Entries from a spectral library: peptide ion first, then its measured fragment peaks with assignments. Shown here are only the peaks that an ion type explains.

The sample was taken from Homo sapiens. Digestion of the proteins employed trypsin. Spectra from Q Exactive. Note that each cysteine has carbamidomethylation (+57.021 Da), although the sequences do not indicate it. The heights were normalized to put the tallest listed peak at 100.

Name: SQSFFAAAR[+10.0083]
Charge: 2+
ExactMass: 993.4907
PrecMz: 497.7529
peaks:
- 84.04  24 <Imm-Q-NH3>
- 101.07  14 <Imm-Q>
- 120.08  100 <Imm-F>
- 185.13  61 <y(1)>
- 198.09  14 <b(2)-H2O>
- 199.07  21 <b(2)-NH3>
- 216.10  79 <b(2)>
- 285.12  13 <b(3)-H2O>
- 303.13  12 <b(3)>
- 327.20  13 <y(3)>
- 398.24  27 <y(4)>
- 545.31  40 <y(5)>
- 779.40  39 <y(7)>
//
Conf.: 99%